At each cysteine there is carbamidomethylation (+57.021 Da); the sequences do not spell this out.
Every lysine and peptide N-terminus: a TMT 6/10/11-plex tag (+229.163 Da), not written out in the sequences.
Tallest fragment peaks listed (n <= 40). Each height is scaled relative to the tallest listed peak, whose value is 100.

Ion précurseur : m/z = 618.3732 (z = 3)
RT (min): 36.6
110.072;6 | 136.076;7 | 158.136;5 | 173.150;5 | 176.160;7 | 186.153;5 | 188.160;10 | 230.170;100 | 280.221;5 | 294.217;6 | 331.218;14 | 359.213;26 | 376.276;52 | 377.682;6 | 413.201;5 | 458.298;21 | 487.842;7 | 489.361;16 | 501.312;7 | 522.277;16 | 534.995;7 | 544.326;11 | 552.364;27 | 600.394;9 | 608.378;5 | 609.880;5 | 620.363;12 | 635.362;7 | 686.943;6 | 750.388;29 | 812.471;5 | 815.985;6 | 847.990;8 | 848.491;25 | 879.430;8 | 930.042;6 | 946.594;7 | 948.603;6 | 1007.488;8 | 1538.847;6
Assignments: 376.276 y1 +K | 487.842 y4++ +QIK | 552.364 y5++ +E | 609.880 y6++ +D | 359.213 b1 +E | 522.277 b2 +Y | 635.362 b3 +L | 750.388 b4 +D | 879.430 b5 +E | 1007.488 b6 +Q | 331.218 a1 | 136.076 Y immonium | 230.170 cleaved tag
Proposed peptide: EYLDEQIKK (prob. 0.95)
Molecular formula: C76[13C]12H144N15[15N]3O24 | Calculated mass: 1852.0914 Da | Error: +3.4 ppm | Backbone bonds with an ion: 7 of 8 | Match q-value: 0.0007 | From protein: Kinesin-like protein KIF13A (Kif13a, Q9EQW7) | Protein positions: 1094-1102 | Taxon: Mus musculus | Precursor neutral mass: 1852.098 Da | Stretches of unproven order: I7-K8

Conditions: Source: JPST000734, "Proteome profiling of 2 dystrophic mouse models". organism=Mus musculus. Recorded for this sample: strain: C57BL/6 background; material: tibialis anterior muscle; health: mixed: healthy and Duchenne muscular dystrophy models; time: 16 weeks of age; multiplexed genotypes: wild type, mdx, mdx52 (3 mice each); fraction: IEF fraction 62. Enzyme used for proteolysis: trypsin. Spectra were acquired by HCD fragmentation; the instrument was Q Exactive.